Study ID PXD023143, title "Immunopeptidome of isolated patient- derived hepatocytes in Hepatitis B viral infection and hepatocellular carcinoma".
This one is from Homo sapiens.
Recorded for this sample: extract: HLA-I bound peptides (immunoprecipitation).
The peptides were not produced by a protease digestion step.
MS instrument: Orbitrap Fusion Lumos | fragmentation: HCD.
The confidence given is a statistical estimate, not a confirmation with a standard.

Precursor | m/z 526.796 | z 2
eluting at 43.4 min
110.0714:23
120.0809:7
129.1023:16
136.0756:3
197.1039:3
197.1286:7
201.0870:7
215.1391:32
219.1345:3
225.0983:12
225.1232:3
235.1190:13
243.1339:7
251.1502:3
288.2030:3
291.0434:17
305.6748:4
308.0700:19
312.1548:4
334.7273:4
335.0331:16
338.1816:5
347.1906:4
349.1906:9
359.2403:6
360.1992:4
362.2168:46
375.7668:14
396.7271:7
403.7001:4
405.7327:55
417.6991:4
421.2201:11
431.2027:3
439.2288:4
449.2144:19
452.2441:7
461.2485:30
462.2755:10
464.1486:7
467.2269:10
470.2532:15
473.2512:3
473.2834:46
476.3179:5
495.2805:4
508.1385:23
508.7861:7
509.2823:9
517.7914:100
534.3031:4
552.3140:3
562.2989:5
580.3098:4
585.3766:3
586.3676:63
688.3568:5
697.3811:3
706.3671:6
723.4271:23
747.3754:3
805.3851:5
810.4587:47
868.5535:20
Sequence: ELSHINARL [99%]
Modified residues: none
Monoisotopic mass: 1051.5774 Da
Intensity explained: 67%
Bonds covered: 8 of 8
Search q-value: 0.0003
Source protein: E3 ubiquitin-protein ligase TRAF7 (TRAF7, Q6Q0C0)
Protein positions: 364-372
Order taken from the database: none
Fragment assignments: 110.0714 [imm. H], 197.1039 [int(SH-CO)], 215.1391 [a2], 225.0983 [int(SH)], 225.1232 [b2-H2O], 243.1339 [b2], 251.1502 [int(HI)], 288.2030 [y2], 312.1548 [b3-H2O], 338.1816 [int(LSH)], 359.2403 [y3], 362.2168 [y6(2+)], 396.7271 [y7-H2O(2+)], 405.7327 [y7(2+)], 439.2288 [a4], 449.2144 [b4-H2O], 452.2441 [b8-H2O(2+)], 461.2485 [b8(2+)], 462.2755 [y8(2+)], 467.2269 [b4], 473.2834 [y4], 517.7914 [precursor-H2O(2+)], 552.3140 [a5], 562.2989 [b5-H2O], 580.3098 [b5], 586.3676 [y5], 723.4271 [y6], 747.3754 [b7-H2O], 810.4587 [y7]